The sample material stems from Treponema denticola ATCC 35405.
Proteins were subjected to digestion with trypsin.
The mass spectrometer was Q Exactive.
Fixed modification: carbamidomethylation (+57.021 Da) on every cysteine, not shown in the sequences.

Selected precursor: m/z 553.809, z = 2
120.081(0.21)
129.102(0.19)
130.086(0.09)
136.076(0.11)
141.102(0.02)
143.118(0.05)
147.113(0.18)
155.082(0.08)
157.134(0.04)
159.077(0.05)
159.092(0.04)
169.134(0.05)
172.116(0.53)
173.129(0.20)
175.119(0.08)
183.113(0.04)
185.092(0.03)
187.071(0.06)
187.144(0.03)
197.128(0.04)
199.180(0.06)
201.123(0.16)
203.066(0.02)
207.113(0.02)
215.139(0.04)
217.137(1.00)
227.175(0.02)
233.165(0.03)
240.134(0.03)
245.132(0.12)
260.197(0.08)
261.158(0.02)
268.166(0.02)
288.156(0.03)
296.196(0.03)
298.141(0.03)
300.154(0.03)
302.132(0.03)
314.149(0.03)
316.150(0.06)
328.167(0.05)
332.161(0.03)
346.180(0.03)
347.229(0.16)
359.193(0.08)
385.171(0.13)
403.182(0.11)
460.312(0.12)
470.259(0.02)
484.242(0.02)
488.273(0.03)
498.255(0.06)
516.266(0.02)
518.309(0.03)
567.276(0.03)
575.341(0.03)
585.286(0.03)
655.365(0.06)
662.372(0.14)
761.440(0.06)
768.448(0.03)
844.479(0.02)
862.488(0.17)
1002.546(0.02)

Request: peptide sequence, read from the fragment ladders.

Precursor: m/z 553.809; charge: 2+; neutral mass: 1105.603 Da.

The y ladder begins at 19.018 (water plus a proton) and is read from the C-terminus:
y1 147.113: +128.095 = K
y2 260.197: +113.084 = L/I
y3 347.229: +87.032 = S
y4 460.312: +113.083 = L/I
y5 575.341: +115.029 = D
y6 662.372: +87.031 = S
y7 761.440: +99.068 = V
y8 862.488: +101.048 = T
Last y ion to whole peptide (MH+): 244.12 = a gap consistent with F + P, or L/I + M

b ions read from the N-terminal end; the starting point is a proton (1.007):
b2 245.132: +244.125 = a gap consistent with F + P, or L/I + M
b3 346.180: +101.048 = T

What the steps support is (244.125 Da)TVSDLSLK; they leave the rest open. Each L may be isoleucine.

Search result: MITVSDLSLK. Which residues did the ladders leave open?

244.125 = MI (calculated 244.125)
Whole peptide: calculated 1105.605 Da, measured 1105.603.

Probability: 99%
Ion assignments:
a2: 217.137
internal TV-CO: 173.129
y1-H2O: 129.102
y1: 147.113
y8: 862.488
internal TV: 201.123
y3: 347.229
y6: 662.372
b2: 245.132
y4: 460.312
internal TVSD: 403.182
y1-NH3: 130.086
y2: 260.197
y7: 761.440
internal SDL: 316.150
b3-H2O: 328.167
internal IT: 215.139
internal IT-H2O: 197.128
internal TV-H2O: 183.113
y5: 575.341
b3: 346.180
internal IT-CO: 187.144
internal SDL-H2O: 298.141
internal TVS: 288.156
internal SD: 203.066
y8-H2O: 844.479